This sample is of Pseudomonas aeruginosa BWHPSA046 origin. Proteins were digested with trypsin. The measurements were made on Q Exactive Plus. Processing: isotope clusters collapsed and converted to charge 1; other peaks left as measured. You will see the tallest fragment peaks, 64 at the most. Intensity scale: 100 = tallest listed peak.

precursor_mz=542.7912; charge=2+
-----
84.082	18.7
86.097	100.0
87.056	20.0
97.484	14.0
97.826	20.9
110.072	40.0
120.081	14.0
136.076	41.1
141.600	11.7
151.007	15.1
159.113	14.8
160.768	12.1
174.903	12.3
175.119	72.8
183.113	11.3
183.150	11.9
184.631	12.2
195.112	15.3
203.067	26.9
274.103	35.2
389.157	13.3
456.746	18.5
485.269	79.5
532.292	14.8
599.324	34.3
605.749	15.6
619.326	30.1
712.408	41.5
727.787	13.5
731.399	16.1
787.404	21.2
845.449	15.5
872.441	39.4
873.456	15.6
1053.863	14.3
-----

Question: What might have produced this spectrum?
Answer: SDAVLNPGGVR [confident, 99%]

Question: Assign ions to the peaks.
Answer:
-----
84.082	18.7 n/a
86.097	100.0 imm L/I
87.056	20.0 imm N
97.484	14.0 n/a
97.826	20.9 n/a
110.072	40.0 n/a
120.081	14.0 n/a
136.076	41.1 n/a
141.600	11.7 n/a
151.007	15.1 n/a
159.113	14.8 n/a
160.768	12.1 n/a
174.903	12.3 n/a
175.119	72.8 y1
183.113	11.3 n/a
183.150	11.9 n/a
184.631	12.2 n/a
195.112	15.3 n/a
203.067	26.9 b2
274.103	35.2 b3
389.157	13.3 n/a
456.746	18.5 n/a
485.269	79.5 n/a
532.292	14.8 n/a
599.324	34.3 y6
605.749	15.6 n/a
619.326	30.1 n/a
712.408	41.5 y7
727.787	13.5 n/a
731.399	16.1 n/a
787.404	21.2 n/a
845.449	15.5 n/a
872.441	39.4 n/a
873.456	15.6 n/a
1053.863	14.3 n/a
-----

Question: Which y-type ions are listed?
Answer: y1, y6 and y7.

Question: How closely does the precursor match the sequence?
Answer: The error is +0.5 ppm relative to the theoretical m/z of 542.7909.

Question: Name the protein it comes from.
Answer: Acetyl-coenzyme A synthetase (acsA_1, A0A5E5QTY2), residues 521 to 531; it is shared, with other genes numbering 10.